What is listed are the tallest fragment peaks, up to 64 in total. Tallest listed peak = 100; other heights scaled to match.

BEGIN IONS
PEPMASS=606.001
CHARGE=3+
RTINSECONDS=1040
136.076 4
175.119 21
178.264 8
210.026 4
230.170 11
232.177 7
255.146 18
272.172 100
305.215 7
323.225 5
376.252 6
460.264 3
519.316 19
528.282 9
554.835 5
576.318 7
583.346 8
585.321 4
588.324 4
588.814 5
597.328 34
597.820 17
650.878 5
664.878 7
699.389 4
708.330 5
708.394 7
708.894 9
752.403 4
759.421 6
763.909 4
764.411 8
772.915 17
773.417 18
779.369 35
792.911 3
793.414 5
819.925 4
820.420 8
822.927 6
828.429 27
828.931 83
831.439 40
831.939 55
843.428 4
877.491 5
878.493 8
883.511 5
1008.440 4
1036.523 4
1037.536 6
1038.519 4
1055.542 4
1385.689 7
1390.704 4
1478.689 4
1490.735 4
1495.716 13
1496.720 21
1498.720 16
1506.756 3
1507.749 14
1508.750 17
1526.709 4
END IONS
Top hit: [TMTpro]-AK[TMTpro]NDAGYSEPR, probability 99%
Molecular formula: C66[13C]14H128N18[15N]4O25 | Explained intensity: 37% | Cleavages seen: 9 of 10 | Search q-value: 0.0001 | Source protein: Titin (Ttn, A2ASS6) | Position in protein: 30409-30419 | Species: Mus musculus | Order taken from the database: N3-D4
Fragment ions:
- 175.119: y1 +R
- 272.172: y2 +P
- 708.330: y6
- 779.369: y7 +A
- 1008.440: y9 +ND
- 376.252: b1 +[TMTpro]-A
- 519.316: b4²⁺ +K[TMTpro]ND
- 554.835: b5²⁺ +A
- 583.346: b6²⁺ +G
- 664.878: b7²⁺ +Y
- 708.394: b8²⁺ +S
- 772.915: b9²⁺ +E
- 255.146: y2-NH3
- 699.389: b8-H2O²⁺
- 763.909: b9-H2O²⁺
- 136.076: imm Y
- 305.215: tag ion
- 708.894: b8²⁺ M+1
- 773.417: b9²⁺ M+1

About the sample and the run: The biological source of the sample is Mus musculus. Sample conditions: material: heart. The sample was digested using trypsin. MS/MS on Orbitrap Fusion Lumos, fragmentation by HCD.